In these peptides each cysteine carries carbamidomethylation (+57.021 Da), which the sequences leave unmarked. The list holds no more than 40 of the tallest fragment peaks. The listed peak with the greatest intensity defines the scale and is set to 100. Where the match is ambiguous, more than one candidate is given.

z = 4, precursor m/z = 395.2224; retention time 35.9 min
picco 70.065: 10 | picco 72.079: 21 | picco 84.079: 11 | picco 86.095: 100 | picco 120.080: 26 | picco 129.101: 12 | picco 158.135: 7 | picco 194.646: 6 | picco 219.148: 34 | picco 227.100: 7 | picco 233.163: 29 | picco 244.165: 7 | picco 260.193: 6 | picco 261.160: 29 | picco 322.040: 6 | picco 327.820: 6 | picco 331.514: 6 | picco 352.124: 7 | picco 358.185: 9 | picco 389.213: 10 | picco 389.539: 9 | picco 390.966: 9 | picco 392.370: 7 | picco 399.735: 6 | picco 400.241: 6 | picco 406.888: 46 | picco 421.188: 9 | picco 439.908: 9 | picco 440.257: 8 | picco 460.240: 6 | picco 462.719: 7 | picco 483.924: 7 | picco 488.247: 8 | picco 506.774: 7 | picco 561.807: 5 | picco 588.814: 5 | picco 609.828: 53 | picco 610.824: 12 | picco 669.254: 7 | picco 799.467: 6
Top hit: IFVPEGHPLKSEPK, probable
Elemental formula: C74H116N18O20
Monoisotopic mass: 1576.8613 Da
Precursor mass error: -0.5 ppm
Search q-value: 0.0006
Annotation:
picco 70.065: 10 imm P | picco 72.079: 21 imm V | picco 84.079: 11 ? | picco 86.095: 100 imm L/I | picco 120.080: 26 imm F | picco 129.101: 12 y1-H2O | picco 158.135: 7 ? | picco 194.646: 6 ? | picco 219.148: 34 ? | picco 227.100: 7 ? | picco 233.163: 29 a2 | picco 244.165: 7 y2 | picco 260.193: 6 ? | picco 261.160: 29 b2 | picco 322.040: 6 ? | picco 327.820: 6 ? | picco 331.514: 6 ? | picco 352.124: 7 ? | picco 358.185: 9 ? | picco 389.213: 10 ? | picco 389.539: 9 ? | picco 390.966: 9 prec-NH3^4 | picco 392.370: 7 ? | picco 399.735: 6 y7^2 | picco 400.241: 6 ? | picco 406.888: 46 y11^3 | picco 421.188: 9 ? | picco 439.908: 9 y12^3 | picco 440.257: 8 ? | picco 460.240: 6 y4 | picco 462.719: 7 ? | picco 483.924: 7 ? | picco 488.247: 8 ? | picco 506.774: 7 ? | picco 561.807: 5 ? | picco 588.814: 5 ? | picco 609.828: 53 y11^2 | picco 610.824: 12 ? | picco 669.254: 7 ? | picco 799.467: 6 ?

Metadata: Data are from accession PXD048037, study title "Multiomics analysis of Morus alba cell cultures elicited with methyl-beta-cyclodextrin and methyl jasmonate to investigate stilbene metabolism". The material is from Morus alba. Sample details: material: suspension culture cells; extract: total protein, phenol extraction, tryptic digest; time: 48 h. Enzyme: trypsin. Instrument: 6550 iFunnel Q-TOF LC/MS (fragmentation by CID).